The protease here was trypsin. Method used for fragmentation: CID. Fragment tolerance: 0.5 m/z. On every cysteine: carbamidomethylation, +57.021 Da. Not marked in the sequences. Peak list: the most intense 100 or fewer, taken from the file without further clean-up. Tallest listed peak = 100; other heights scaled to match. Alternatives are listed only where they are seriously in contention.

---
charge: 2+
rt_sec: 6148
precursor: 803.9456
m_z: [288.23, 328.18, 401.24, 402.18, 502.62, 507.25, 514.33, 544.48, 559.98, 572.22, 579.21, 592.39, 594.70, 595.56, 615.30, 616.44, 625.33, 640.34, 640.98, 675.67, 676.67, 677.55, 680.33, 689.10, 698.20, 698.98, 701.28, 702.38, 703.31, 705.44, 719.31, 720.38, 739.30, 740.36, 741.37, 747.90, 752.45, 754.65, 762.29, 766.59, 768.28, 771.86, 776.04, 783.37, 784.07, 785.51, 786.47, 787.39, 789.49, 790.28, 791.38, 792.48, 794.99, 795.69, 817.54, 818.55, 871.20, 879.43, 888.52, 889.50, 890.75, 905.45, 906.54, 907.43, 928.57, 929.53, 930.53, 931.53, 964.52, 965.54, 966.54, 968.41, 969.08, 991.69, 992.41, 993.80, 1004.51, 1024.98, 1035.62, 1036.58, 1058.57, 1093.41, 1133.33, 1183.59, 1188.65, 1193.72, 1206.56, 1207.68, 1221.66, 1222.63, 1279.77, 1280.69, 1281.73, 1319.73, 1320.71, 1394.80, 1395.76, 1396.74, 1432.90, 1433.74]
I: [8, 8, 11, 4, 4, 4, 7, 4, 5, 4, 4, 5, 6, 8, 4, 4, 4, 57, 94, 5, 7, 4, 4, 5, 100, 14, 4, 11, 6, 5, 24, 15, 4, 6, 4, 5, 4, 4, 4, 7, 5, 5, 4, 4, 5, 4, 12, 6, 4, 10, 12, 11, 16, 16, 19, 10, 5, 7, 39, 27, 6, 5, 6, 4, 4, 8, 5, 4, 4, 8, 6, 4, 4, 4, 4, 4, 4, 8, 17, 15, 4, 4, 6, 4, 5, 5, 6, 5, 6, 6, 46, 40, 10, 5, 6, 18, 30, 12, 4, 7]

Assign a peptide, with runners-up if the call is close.
VIDPFFADSTLIIR, probability 99%

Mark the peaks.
{"288.23": "y2+", "401.24": "y3+", "514.33": "y4+", "702.38": "y6+", "817.54": "y7+", "888.52": "y8+", "1035.62": "y9+", "1279.77": "y11+", "640.34": "y11++", "1394.80": "y12+", "698.20": "y12++", "328.18": "b3+", "719.31": "b6+", "790.28": "b7+", "905.45": "b8+", "992.41": "b9+", "1206.56": "b11+", "1319.73": "b12+", "1432.90": "b13+", "1188.65": "b11-H2O+", "964.52": "a9+", "794.99": "precursor-H2O++", "402.18": "y3+ 13C", "818.55": "y7+ 13C", "889.50": "y8+ 13C", "1207.68": "b11+ 13C", "1280.69": "y11+ 13C"}